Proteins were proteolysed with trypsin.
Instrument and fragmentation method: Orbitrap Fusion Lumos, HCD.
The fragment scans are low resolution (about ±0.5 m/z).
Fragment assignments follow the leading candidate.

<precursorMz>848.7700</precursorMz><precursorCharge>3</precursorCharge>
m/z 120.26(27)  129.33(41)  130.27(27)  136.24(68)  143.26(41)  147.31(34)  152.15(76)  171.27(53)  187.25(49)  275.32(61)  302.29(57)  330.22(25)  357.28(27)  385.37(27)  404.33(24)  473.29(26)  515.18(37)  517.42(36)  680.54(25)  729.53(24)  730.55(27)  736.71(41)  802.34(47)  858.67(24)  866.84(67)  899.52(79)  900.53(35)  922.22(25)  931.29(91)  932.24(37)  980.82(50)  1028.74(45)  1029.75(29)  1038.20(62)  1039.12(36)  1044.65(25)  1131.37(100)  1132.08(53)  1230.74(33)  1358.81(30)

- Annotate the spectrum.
  147.31 -> y(1) | 275.32 -> y(3) | 404.33 -> y(4) | 517.42 -> y(5) | 1028.74 -> y(9) | 515.18 -> y(9)++ | 1230.74 -> y(11) | 1358.81 -> y(12) | 736.71 -> y(13)++ | 802.34 -> y(14)++ | 866.84 -> y(15)++ | 931.29 -> y(16)++ | 980.82 -> y(17)++ | 1038.20 -> y(18)++ | 1131.37 -> y(20)++ | 171.27 -> b(2) | 922.22 -> y(16)-H2O++ | 729.53 -> y(19)-H2O+++ | 143.26 -> a(2) | 1029.75 -> y(9) iso1

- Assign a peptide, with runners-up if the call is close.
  {"LGIGEDVEEMLQSDLRLELEGAK": 0.99}

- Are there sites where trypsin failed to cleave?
  1, namely after R16.

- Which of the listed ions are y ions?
  y1, y3, y4, y5, y9, y11, y12, y13, y14, y15, y16, y17, y18 and y20.

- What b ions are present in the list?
  b2.